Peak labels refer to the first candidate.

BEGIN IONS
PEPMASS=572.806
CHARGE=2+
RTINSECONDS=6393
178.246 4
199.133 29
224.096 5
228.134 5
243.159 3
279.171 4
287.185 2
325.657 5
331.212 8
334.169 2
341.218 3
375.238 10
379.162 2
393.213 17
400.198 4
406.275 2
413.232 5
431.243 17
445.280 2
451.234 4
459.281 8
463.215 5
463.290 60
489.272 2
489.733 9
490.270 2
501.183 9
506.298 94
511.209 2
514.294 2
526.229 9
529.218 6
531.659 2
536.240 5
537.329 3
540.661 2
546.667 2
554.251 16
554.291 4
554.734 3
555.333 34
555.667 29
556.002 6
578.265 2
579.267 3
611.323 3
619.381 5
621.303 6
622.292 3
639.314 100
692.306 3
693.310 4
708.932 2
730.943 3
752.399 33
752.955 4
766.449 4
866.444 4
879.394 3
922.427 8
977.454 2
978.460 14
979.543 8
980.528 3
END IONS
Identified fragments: 279.171 = y_2 +LF, 393.213 = y_3 +N, 506.298 = y_4 +L, 619.381 = y_5 +I, 766.449 = y_6 +F, 379.162 = b_3 +SYQ, 526.229 = b_4 +F, 639.314 = b_5 +I, 752.399 = b_6 +L, 866.444 = b_7 +N, 489.272 = y_4-NH3, 621.303 = b_5-H2O, 622.292 = b_5-NH3, 611.323 = a_5, 228.134 = int. LN, 341.218 = int. ILN
Possible sequences:
1. SYQFILNLF [99%]
Molecular formula: C57H81N11O14
Theoretical neutral mass: 1143.5964 Da
Share of listed intensity explained: 44%
Bond coverage: 5 of 8
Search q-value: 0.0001
From protein: TATA box-binding protein-associated factor RNA polymerase I subunit B (TAF1B, Q53T94)
Protein positions: 538-546
Neutral mass: 1143.597 Da
Residues whose order the peaks leave open: S1-Q3, L8-F9

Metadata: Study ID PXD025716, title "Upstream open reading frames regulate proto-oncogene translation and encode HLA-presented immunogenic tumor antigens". The sample analysed here came from Homo sapiens. Sample conditions: material: CD34-enriched hematopoietic progenitor cells from mobilized blood; clinical group: benign (no hematological malignancy); extract: HLA class I peptides (W6/32 immunoaffinity); method: nano-LC-MS/MS, Orbitrap Fusion Lumos, CID, positive. Protease digestion: not performed. Acquired with CID fragmentation.